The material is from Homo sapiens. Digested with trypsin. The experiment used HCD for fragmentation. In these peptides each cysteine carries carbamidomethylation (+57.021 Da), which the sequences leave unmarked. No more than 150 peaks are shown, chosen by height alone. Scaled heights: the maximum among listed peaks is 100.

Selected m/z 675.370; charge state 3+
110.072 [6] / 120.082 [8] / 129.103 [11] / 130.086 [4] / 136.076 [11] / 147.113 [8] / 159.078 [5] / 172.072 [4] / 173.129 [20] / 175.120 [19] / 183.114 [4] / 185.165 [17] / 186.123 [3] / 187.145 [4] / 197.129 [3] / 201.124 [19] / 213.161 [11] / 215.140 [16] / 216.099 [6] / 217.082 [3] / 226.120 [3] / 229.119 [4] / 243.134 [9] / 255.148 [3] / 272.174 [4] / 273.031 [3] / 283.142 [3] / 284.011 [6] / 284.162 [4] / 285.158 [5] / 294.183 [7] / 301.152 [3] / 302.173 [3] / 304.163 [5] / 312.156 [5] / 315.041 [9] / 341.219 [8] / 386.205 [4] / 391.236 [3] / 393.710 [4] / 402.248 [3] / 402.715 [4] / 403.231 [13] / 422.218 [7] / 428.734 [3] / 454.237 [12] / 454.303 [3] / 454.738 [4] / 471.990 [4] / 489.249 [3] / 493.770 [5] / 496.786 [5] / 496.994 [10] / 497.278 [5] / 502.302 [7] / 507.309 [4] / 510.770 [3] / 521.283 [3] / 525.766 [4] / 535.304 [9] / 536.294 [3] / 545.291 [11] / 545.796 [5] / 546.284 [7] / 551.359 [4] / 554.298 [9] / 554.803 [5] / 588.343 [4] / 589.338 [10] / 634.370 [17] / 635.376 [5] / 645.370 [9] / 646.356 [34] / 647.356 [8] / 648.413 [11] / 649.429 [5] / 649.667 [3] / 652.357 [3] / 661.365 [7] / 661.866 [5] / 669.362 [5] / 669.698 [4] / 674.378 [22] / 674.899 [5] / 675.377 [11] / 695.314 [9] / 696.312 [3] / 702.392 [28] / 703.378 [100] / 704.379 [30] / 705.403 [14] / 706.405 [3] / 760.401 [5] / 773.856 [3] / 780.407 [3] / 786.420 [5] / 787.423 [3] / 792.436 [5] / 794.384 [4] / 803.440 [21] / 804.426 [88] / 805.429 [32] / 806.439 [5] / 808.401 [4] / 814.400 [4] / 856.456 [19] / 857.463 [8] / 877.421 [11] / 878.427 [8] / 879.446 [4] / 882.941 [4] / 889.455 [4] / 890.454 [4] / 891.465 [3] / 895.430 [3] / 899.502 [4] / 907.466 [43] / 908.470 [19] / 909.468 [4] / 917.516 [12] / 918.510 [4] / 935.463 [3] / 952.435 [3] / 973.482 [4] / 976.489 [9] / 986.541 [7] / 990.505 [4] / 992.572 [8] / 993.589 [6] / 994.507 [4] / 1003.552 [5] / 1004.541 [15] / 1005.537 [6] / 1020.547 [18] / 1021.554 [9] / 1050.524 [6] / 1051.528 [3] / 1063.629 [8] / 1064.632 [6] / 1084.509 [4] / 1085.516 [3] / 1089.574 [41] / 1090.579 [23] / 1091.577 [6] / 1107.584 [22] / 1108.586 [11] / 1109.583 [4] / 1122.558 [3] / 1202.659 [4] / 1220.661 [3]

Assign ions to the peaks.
{"110.072": "immonium H", "159.078": "int. AS", "173.129": "int. IS-CO", "175.120": "y1", "183.114": "int. IS-H2O", "185.165": "a2", "187.145": "int. LT-CO", "197.129": "int. LT-H2O", "201.124": "int. IS", "213.161": "b2", "215.140": "int. LT", "216.099": "int. TGG", "229.119": "int. DI", "284.162": "int. SLT-H2O", "285.158": "int. VAN", "301.152": "int. GGSV", "302.173": "int. SLT", "304.163": "y2", "386.205": "y3-NH3", "393.710": "y8-H2O 2+", "402.715": "y8 2+", "403.231": "y3", "422.218": "int. VANH", "454.237": "b9 2+", "454.738": "b9 2+ isotope", "493.770": "y10-H2O 2+", "502.302": "y4", "507.309": "a5", "535.304": "b5", "545.291": "b11-H2O 2+", "545.796": "b11-H2O 2+ isotope", "554.298": "b11 2+", "554.803": "b11 2+ isotope", "589.338": "y5", "634.370": "b6", "635.376": "b6 isotope", "646.356": "y6", "647.356": "y6 isotope", "652.357": "b13-H2O 2+", "661.365": "b13 2+", "661.866": "b13 2+ isotope", "669.362": "precursor-H2O 3+", "669.698": "precursor-H2O 3+ isotope", "703.378": "y7", "704.379": "y7 isotope", "705.403": "b7", "706.405": "b7 isotope", "786.420": "y8-H2O", "787.423": "y8-H2O isotope", "792.436": "b8", "804.426": "y8", "805.429": "y8 isotope", "806.439": "y8 2nd isotope", "889.455": "b9-H2O", "890.454": "b9-H2O isotope", "891.465": "b9-H2O 2nd isotope", "899.502": "y9-H2O", "907.466": "b9", "908.470": "b9 isotope", "909.468": "b9 2nd isotope", "917.516": "y9", "986.541": "y10-H2O", "1004.541": "y10", "1005.537": "y10 isotope", "1020.547": "b10", "1021.554": "b10 isotope", "1089.574": "b11-H2O", "1090.579": "b11-H2O isotope", "1091.577": "b11-H2O 2nd isotope", "1107.584": "b11", "1108.586": "b11 isotope", "1109.583": "b11 2nd isotope", "1202.659": "b12-H2O", "1220.661": "b12"}

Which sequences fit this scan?
LVANHVASDISLTGGSVVQ(+0.98)R
Confidence in the match: 0.90
Other contenders: none close

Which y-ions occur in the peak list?
y1, y2, y3, y4, y5, y6, y7, y8, y9 and y10.

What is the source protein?
Protein sel-1 homolog 1 (SEL1L, Q9UBV2), residues 320 to 339.

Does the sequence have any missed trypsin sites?
Missed cleavages: none.

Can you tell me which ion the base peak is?
At m/z 703.378: y7, corresponding to the last 7 residues (GGSVVQR), charge 1+.